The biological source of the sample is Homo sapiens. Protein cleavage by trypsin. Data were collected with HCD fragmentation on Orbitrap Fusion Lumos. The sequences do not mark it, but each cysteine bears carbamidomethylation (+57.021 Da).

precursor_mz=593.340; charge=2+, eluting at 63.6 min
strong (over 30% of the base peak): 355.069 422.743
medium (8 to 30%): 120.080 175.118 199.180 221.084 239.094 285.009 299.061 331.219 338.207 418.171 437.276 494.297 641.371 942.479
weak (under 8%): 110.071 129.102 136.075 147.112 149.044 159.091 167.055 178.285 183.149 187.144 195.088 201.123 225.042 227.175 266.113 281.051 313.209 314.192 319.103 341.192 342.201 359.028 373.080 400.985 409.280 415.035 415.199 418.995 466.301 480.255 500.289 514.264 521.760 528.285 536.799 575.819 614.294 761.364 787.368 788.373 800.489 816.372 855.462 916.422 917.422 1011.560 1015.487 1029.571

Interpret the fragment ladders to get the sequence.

The precursor at m/z 593.340, charge 2+, has a neutral mass of 1184.665 Da.

b ladder (N-terminus first), start = proton (1.007):
b2 227.175: +226.168 = tentatively L/I + L/I
b3 342.201: +115.026 = D
b4 528.285: +186.084 = W
b5 641.371: +113.086 = L/I
b7 855.462: +214.091 = a mass that would fit D + V
b8 1011.560: +156.098 = R
End of the b ladder to MH+ - H2O: 156.10 = R

What the steps support is {226.168}DWL{214.091}RR; they leave the rest open. L is written for L/I.

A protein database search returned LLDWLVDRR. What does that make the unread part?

Gap 226.168 -> LL (226.168)
Gap 214.091 -> VD (214.095)
The peptide's calculated mass is 1184.667 Da.

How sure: very high
Interpreted peaks: 175.12 -> y1, 331.22 -> y2, 422.74 -> y6^2, 480.26 -> y7^2, 536.80 -> y8^2, 227.18 -> b2, 342.20 -> b3, 528.29 -> b4, 641.37 -> b5, 855.46 -> b7, 1011.56 -> b8, 313.21 -> y2-H2O, 314.19 -> y2-NH3, 942.48 -> y7-NH3, 199.18 -> a2, 500.29 -> a4, 415.20 -> int. LDW, 514.26 -> int. DWLV, 159.09 -> imm. W